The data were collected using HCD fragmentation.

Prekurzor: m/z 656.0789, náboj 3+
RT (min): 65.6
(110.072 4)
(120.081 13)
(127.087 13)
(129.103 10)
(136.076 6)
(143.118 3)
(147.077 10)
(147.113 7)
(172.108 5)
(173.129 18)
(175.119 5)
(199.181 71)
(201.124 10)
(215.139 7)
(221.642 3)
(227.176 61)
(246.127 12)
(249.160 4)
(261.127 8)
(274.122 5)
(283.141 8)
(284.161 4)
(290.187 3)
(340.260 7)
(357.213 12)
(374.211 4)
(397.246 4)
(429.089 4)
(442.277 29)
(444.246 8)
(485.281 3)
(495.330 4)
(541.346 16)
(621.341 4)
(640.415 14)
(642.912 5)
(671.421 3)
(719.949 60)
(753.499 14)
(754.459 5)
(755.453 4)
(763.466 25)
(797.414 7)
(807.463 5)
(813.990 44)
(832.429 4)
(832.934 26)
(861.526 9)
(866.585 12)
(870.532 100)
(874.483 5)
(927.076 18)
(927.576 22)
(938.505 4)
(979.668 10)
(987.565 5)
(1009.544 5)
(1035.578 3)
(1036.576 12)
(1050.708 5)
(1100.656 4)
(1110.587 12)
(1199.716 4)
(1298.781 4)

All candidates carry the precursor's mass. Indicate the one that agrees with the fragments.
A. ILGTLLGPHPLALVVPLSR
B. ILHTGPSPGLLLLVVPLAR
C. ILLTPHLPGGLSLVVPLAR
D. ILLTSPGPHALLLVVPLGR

D = ILLTSPGPHALLLVVPLGR. Matches (b and y ions) = 5 for A, 5 for B, 9 for C and 20 for D.

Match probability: 0.99
Marked peaks: 110.072: imm(H), 175.119: y1, 199.181: a2, 215.139: internal LT, 221.642: y4++, 227.176: b2, 340.260: b3, 442.277: y4, 485.281: b10-H2O++, 541.346: y5, 640.415: y6, 642.912: y12++, 671.421: y13++, 719.949: y14++, 753.499: y7, 754.459: y15-H2O++, 763.466: y15++, 813.990: y16++, 861.526: y17-H2O++, 866.585: y8, 870.532: y17++, 927.076: y18++, 927.576: y18++ M+1, 979.668: y9, 987.565: b10, 1050.708: y10, 1100.656: b11